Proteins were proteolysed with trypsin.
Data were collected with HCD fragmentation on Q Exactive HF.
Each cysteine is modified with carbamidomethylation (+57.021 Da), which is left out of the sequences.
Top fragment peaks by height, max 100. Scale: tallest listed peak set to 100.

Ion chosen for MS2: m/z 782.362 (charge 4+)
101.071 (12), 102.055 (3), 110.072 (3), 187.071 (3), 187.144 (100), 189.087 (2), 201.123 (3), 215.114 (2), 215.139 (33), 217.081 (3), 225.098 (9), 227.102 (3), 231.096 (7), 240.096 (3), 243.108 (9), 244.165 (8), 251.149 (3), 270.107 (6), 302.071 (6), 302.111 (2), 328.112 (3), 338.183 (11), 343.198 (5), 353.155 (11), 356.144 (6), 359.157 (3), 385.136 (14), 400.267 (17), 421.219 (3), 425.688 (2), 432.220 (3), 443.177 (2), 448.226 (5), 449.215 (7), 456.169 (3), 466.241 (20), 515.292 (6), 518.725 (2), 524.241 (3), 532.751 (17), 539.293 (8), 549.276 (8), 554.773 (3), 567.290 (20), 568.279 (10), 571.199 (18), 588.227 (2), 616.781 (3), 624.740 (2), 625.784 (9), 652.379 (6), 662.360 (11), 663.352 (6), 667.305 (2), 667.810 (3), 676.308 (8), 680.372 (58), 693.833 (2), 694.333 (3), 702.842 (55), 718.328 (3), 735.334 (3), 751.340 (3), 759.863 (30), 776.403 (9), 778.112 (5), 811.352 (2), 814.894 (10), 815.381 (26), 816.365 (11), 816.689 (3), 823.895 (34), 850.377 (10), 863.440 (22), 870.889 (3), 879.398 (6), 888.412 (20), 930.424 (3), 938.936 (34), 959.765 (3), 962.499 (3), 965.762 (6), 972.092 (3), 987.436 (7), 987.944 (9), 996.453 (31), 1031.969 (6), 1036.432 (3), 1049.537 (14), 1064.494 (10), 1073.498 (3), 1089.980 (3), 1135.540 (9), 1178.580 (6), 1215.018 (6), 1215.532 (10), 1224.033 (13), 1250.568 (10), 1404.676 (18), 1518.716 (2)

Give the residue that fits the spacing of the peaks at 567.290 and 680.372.
The gap comes to 113.082. The residue that fits is leucine or isoleucine (L/I), residue mass 113.084.

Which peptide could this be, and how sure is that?
TLQSHIPGDDADTEQNPEESVSNFDRPK
P(correct): 99%

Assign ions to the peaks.
244.165  y2
400.267  y3
515.292  y4
662.360  y5
776.403  y6
863.440  y7
432.220  y7(2+)
962.499  y8
1049.537  y9
1178.580  y10
1404.676  y12
702.842  y12(2+)
1518.716  y13
759.863  y13(2+)
823.895  y14(2+)
888.412  y15(2+)
938.936  y16(2+)
996.453  y17(2+)
1031.969  y18(2+)
1224.033  y22(2+)
816.365  y22(3+)
215.139  b2
343.198  b3
567.290  b5
680.372  b6
1064.494  b10
532.751  b10(2+)
1135.540  b11
568.279  b11(2+)
1250.568  b12
625.784  b12(2+)
676.308  b13(2+)
693.833  y12-H2O(2+)
694.333  y12-NH3(2+)
751.340  y13-NH3(2+)
814.894  y14-H2O(2+)
815.381  y14-NH3(2+)
879.398  y15-H2O(2+)
930.424  y16-NH3(2+)
987.436  y17-H2O(2+)
987.944  y17-NH3(2+)
1215.018  y22-H2O(2+)
1215.532  y22-NH3(2+)
549.276  b5-H2O
663.352  b6-NH3
466.241  b9-H2O(2+)
524.241  b10-NH3(2+)
616.781  b12-H2O(2+)
667.305  b13-H2O(2+)
187.144  a2
539.293  a5
652.379  a6
778.112  prec-NH3(4+)
187.071  int. DA
189.087  int. DT-CO
215.114  int. QN-CO
217.081  int. DT
225.098  int. SH
227.102  int. PE
231.096  int. TE
243.108  int. QN
251.149  int. HI
270.107  int. PGD
338.183  int. SHI
353.155  int. QSH
356.144  int. PEE
359.157  int. TEQ
385.136  int. PGDD
443.177  int. PEES
456.169  int. PGDDA
571.199  int. PGDDAD
101.071  Q immonium
102.055  E immonium
110.072  H immonium
667.810  b13-H2O(2+) isotope

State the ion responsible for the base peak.
That peak, m/z 187.144, is a2: the first 2 residues (TL), charge 1+, minus CO.

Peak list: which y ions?
y2, y3, y4, y5, y6, y7, y8, y9, y10, y12, y13, y14, y15, y16, y17, y18 and y22.

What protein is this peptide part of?
Chromatin structure-remodeling complex protein SYD (SYD, F4IHS2), residues 2414 to 2441; number of other genes with the same peptide: 4.

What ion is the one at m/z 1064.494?
Ion b10 is the peak at m/z 1064.494: the first 10 residues (TLQSHIPGDD), charge 1+.